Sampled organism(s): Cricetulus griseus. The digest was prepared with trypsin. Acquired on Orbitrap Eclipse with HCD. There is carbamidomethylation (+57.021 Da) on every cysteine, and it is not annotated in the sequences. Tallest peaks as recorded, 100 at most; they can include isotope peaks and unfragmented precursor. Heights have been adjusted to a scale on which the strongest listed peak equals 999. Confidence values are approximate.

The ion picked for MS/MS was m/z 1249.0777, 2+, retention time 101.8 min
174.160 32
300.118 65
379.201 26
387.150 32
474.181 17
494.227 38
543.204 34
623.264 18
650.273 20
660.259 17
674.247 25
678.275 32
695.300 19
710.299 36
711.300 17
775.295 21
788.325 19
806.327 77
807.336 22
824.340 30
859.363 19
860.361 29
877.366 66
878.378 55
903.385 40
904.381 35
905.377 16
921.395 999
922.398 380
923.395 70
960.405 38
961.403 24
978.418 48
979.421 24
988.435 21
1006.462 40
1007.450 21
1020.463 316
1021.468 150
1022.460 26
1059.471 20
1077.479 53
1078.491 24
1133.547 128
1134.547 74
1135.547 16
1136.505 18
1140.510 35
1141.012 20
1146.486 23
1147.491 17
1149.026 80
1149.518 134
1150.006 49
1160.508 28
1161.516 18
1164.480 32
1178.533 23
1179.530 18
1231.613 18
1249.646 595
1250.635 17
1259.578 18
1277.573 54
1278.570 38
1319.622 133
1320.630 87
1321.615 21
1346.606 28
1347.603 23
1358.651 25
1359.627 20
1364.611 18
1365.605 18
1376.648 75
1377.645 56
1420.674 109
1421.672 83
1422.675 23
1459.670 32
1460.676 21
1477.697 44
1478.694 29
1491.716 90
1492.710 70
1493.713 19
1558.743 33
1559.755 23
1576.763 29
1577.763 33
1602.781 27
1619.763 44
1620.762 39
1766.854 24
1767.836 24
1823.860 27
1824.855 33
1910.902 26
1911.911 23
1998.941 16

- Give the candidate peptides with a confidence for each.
  VTPSDSSGFQATWIVPNSEDMTK (prob. 99%)

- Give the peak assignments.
  m/z 300.118: int(PSD)
m/z 379.201: y3
m/z 387.150: int(PSDS)
m/z 474.181: int(PSDSS)
m/z 494.227: y4
m/z 543.204: int(PNSED)
m/z 623.264: y5
m/z 674.247: int(PNSEDM)
m/z 710.299: y6
m/z 711.300: y6 iso1
m/z 806.327: y7-H2O
m/z 807.336: y7-H2O iso1
m/z 824.340: y7
m/z 860.361: b9-H2O
m/z 903.385: y8-H2O
m/z 904.381: y8-H2O iso1
m/z 905.377: y8-H2O iso2
m/z 921.395: y8
m/z 922.398: y8 iso1
m/z 923.395: y8 iso2
m/z 988.435: b10-H2O
m/z 1006.462: b10
m/z 1020.463: y9
m/z 1021.468: y9 iso1
m/z 1059.471: b11-H2O
m/z 1077.479: b11
m/z 1078.491: b11 iso1
m/z 1133.547: y10
m/z 1134.547: y10 iso1
m/z 1135.547: y10 iso2
m/z 1140.510: y21-NH3++
m/z 1141.012: y21-NH3++ iso1
m/z 1149.026: y21++
m/z 1149.518: y21++ iso1
m/z 1160.508: b12-H2O
m/z 1161.516: b12-H2O iso1
m/z 1178.533: b12
m/z 1179.530: b12 iso1
m/z 1319.622: y11
m/z 1320.630: y11 iso1
m/z 1346.606: b13-H2O
m/z 1347.603: b13-H2O iso1
m/z 1364.611: b13
m/z 1365.605: b13 iso1
m/z 1420.674: y12
m/z 1421.672: y12 iso1
m/z 1422.675: y12 iso2
m/z 1459.670: b14-H2O
m/z 1460.676: b14-H2O iso1
m/z 1477.697: b14
m/z 1478.694: b14 iso1
m/z 1491.716: y13
m/z 1492.710: y13 iso1
m/z 1493.713: y13 iso2
m/z 1558.743: b15-H2O
m/z 1559.755: b15-H2O iso1
m/z 1576.763: b15
m/z 1577.763: b15 iso1
m/z 1619.763: y14
m/z 1620.762: y14 iso1
m/z 1766.854: y15
m/z 1823.860: y16
m/z 1824.855: y16 iso1
m/z 1910.902: y17
m/z 1911.911: y17 iso1

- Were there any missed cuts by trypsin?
  None.